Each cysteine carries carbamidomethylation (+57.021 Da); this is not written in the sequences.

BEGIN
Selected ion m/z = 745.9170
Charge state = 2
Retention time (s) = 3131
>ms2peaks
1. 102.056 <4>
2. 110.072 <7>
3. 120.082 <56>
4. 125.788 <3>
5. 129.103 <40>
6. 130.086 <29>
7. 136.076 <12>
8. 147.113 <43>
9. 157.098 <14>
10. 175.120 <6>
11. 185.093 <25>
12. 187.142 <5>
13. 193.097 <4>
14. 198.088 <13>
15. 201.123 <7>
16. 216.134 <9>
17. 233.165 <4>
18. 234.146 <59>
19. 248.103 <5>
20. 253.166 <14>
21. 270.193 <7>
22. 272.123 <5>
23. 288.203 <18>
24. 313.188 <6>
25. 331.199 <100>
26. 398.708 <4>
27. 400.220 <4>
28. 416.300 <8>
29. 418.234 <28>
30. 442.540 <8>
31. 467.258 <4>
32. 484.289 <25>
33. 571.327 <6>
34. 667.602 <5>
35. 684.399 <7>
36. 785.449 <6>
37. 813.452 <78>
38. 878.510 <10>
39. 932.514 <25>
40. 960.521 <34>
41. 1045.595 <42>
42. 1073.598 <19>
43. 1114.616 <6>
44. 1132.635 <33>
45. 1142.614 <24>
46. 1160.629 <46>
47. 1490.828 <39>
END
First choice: IRVDSIEFLSPSK (99%)
Molecular formula: C67H111N17O21 | Mass error: +3.6 ppm | Explained intensity: 81% | Bonds covered: 10 of 12 | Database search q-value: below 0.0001 | Measured neutral mass: 1489.819 Da | Order taken from the database: I1-R2, V3-D4
Peak assignments: {"102.056": "E immonium", "120.082": "F immonium", "129.103": "y1-H2O", "130.086": "y1-NH3", "147.113": "y1", "157.098": "internal SP-CO", "185.093": "internal SP", "201.123": "internal SI", "216.134": "y2-H2O", "234.146": "y2", "253.166": "b2-NH3", "270.193": "b2", "272.123": "internal SPS", "313.188": "y3-H2O", "331.199": "y3", "398.708": "b7-NH3(2+)", "400.220": "y4-H2O", "418.234": "y4", "467.258": "b4-NH3", "484.289": "b4", "571.327": "b5", "684.399": "b6", "785.449": "a7", "813.452": "b7", "960.521": "b8", "1073.598": "b9", "1132.635": "a10", "1142.614": "b10-H2O", "1160.629": "b10", "1490.828": "prec"}

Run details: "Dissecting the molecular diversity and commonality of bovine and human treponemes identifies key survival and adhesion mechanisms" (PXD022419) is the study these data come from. Experimental condition: material: cell pellet. The digestion used trypsin. Which instrument? Q Exactive.